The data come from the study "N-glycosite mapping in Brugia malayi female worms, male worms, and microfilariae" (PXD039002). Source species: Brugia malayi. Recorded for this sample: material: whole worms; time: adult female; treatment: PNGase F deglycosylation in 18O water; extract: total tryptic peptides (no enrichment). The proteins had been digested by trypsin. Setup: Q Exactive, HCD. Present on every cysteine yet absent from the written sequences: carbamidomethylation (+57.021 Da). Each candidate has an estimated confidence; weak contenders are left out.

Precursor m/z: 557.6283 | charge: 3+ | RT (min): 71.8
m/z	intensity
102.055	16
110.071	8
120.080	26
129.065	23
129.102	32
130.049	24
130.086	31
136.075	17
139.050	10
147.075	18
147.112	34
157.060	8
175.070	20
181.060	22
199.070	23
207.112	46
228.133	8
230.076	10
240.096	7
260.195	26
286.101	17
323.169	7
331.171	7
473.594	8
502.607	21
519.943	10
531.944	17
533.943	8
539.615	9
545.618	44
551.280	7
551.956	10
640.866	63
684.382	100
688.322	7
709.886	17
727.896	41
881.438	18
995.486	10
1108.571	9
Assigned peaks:
102.055: a1+
129.102: y1-H2O+
130.049: b1+
130.086: y1-NH3+
147.075: int. SS-CO
147.112: y1+
157.060: int. SS-H2O
175.070: int. SS
199.070: b2-H2O+
228.133: int. NL
230.076: int. DN
260.195: y2+
286.101: b3-H2O+
323.169: int. PPQ
331.171: int. SSR
551.280: int. PPQLD
640.866: y11++
684.382: y12++
727.896: y13++
Assignment: [Acetyl]-SSSSSRPPQLDNLLK
Posterior probability: 0.90
Calculated mass: 1669.8635 Da
Intensity explained: 59%